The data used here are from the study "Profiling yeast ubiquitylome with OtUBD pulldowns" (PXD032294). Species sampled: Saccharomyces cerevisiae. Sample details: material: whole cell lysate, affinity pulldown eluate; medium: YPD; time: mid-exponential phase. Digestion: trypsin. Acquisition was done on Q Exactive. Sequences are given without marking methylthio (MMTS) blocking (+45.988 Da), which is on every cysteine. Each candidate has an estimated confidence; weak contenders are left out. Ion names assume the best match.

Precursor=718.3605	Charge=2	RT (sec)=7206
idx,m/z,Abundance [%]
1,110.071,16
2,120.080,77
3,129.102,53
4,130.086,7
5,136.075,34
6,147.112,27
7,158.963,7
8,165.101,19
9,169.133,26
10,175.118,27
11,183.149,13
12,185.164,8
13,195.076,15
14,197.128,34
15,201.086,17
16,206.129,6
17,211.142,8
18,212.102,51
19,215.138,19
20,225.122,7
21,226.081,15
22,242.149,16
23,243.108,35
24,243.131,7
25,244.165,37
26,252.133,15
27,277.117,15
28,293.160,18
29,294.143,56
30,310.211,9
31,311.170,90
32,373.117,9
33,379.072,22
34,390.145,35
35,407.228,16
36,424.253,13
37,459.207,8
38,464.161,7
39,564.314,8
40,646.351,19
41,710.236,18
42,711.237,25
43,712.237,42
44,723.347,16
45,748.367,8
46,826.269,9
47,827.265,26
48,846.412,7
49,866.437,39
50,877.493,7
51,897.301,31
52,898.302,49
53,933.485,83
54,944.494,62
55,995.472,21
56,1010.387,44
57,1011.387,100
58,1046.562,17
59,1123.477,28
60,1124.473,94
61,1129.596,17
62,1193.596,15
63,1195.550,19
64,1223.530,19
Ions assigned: 147.112 is y1 +K, 723.347 is y6, 933.485 is y8 +PI, 1046.562 is y9 +L, 1193.596 is y10 +M[Oxidation], 243.108 is b2 +NQ, 390.145 is b3 +M[Oxidation], 129.102 is y1-H2O, 130.086 is y1-NH3, 226.081 is b2-NH3, 373.117 is b3-NH3
Ranked matches:
1. NQM[Oxidation]LPICVSQLK (prob. 90%)
Elemental formula: C60H106N16O18S3
Cleavages seen: 5 of 11
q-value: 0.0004
Source protein: Malate dehydrogenase, cytoplasmic (MDH2, P22133)
Location: 349-360
Protein's organism: Saccharomyces cerevisiae
Precursor neutral mass: 1434.706 Da
Order not shown by the fragments: N1-Q2, P5-I6, C7-L11